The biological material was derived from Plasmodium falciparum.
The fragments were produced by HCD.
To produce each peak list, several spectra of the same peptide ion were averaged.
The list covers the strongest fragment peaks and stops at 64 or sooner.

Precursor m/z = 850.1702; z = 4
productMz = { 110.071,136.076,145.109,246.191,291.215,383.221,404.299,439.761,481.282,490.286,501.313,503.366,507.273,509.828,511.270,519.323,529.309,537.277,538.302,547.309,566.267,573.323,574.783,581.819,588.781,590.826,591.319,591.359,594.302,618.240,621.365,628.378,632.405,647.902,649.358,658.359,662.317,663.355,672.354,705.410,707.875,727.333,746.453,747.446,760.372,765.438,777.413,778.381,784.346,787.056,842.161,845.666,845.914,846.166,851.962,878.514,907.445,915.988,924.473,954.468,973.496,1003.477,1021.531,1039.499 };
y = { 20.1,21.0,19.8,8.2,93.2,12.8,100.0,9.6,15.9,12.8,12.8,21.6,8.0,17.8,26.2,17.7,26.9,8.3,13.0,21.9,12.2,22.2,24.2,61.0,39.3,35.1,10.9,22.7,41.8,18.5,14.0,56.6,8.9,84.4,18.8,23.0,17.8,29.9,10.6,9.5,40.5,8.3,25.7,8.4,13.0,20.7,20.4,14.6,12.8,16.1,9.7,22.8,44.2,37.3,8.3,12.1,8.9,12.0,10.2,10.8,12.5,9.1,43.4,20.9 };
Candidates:
* [+144.1021]-FTSGGPSFNHFEDEYEDIYK[+144.1021]NEVLK[+144.1021]	0.99
Elemental formula: C147[13C]9H225N34[15N]3O48; Calculated mass: 3396.6516 Da; Intensity explained: 54%; Order taken from the database: F1-G4, P6-S7, F8-N9, E14-E16
Labelled peaks: 110.071 [imm. H]; 136.076 [imm. Y]; 145.109 [whole tag]; 291.215 [y1]; 404.299 [y2]; 501.313 [y6-NH3++]; 503.366 [y3]; 509.828 [y6++]; 537.277 [b4]; 588.781 [b10++]; 591.359 [y7++]; 594.302 [b5]; 632.405 [y4]; 647.902 [y8++]; 662.317 [b11++]; 705.410 [y9++]; 746.453 [y5]; 747.446 [y5 M+1]; 760.372 [b7-H2O]; 778.381 [b7]; 784.346 [b13++]; 787.056 [y16+++]; 845.666 [p-H2O++++]; 845.914 [p-NH3++++]; 846.166 [p-NH3++++ M+1]; 907.445 [b8-H2O]; 915.988 [y12++]; 954.468 [y21+++]; 973.496 [y13++]; 1039.499 [b9]